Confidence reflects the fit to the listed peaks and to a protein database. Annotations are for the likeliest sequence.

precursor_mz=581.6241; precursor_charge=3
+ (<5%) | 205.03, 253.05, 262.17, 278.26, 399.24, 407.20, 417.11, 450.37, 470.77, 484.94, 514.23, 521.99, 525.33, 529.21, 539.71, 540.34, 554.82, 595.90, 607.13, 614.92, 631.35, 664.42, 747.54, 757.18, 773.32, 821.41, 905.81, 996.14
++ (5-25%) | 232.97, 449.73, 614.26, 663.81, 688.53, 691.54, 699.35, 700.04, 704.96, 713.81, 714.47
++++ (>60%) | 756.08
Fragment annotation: a2 = 205.03, b2 = 232.97, b4-H2O = 399.24, y10++ = 614.26, y11++ = 663.81, y12++ = 699.35, y13++ = 756.08, y14++ = 821.41
Suggested sequence: TMLAVSLSSEEEYKR
ID confidence: 99%
Calculated mass: 1741.8557 Da
Explained intensity: 55%
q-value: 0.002
Protein: Ornithine aminotransferase (rocD, P38021)
Location: 148-162
Species: Bacillus subtilis
Residues the ladder does not order: S6-R15

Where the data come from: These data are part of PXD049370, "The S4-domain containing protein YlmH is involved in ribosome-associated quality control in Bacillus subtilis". The sample was sourced from Bacillus subtilis subsp. subtilis str. 168. Sample details: strain: 168; material: cells; medium: LB; extract: anti-FLAG affinity pull-down, in-gel tryptic digest. Proteins were digested with trypsin. MS used: Q Exactive Plus. Fragments were measured at unit resolution, so match them within 0.5 m/z.